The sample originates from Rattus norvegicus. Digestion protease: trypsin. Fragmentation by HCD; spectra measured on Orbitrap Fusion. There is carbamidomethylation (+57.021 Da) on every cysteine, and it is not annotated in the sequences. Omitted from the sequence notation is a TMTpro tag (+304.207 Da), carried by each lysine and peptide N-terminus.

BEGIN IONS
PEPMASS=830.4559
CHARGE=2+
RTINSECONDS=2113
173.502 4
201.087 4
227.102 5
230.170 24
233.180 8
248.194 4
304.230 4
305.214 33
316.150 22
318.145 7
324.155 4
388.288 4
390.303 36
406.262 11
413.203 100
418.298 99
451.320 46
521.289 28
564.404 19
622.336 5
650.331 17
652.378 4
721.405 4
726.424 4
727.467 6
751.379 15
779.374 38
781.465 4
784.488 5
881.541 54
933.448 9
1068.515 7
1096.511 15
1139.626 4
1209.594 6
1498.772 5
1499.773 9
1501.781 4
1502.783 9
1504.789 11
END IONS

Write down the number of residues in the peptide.
Length: 9 residues.

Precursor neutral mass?
It is 1658.897 Da, since (m/z − 1.00728) × 2 gives that value.

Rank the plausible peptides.
1. TDEEPGYIK	secure, 99%

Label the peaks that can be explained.
451.320 (y1), 564.404 (y2), 727.467 (y3), 784.488 (y4), 881.541 (y5), 1139.626 (y7), 406.262 (b1), 521.289 (b2), 650.331 (b3), 779.374 (b4), 933.448 (b6), 1096.511 (b7), 1209.594 (b8), 622.336 (a3), 751.379 (a4), 1068.515 (a7), 318.145 (internal PGY), 305.214 (whole tag)

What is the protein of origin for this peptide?
Glutamate receptor ionotropic, NMDA 2B (Grin2b, Q00960), residues 446 to 454.

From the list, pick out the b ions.
b1, b2, b3, b4, b6, b7 and b8.